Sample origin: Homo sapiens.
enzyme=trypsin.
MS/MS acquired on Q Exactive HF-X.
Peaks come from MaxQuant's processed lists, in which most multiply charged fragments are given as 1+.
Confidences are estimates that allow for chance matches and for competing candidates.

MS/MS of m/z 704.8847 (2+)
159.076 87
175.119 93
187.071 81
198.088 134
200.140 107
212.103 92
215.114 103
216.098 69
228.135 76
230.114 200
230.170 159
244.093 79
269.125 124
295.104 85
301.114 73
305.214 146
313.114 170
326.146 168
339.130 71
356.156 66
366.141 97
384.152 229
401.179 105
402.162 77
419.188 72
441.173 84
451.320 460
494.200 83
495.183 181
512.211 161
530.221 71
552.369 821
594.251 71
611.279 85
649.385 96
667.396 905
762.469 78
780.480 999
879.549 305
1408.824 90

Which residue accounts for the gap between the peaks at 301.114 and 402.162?
Gap: 101.048 | Match: threonine (T) | Residue mass: 101.048

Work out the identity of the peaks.
159.076 (a2), 187.071 (b2), 200.140 (int QV-CO), 212.103 (int TQ-H2O), 216.098 (a3), 228.135 (int QV), 230.114 (int TQ), 244.093 (b3), 301.114 (b4), 305.214 (whole tag), 384.152 (b5-H2O), 402.162 (b5), 451.320 (y1), 512.211 (b6-H2O), 530.221 (b6), 552.369 (y2), 611.279 (b7-H2O), 649.385 (y3-H2O), 667.396 (y3), 762.469 (y4-H2O), 780.480 (y4), 879.549 (y5)

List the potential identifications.
ADGGTQVIDTK[TMTpro], 99%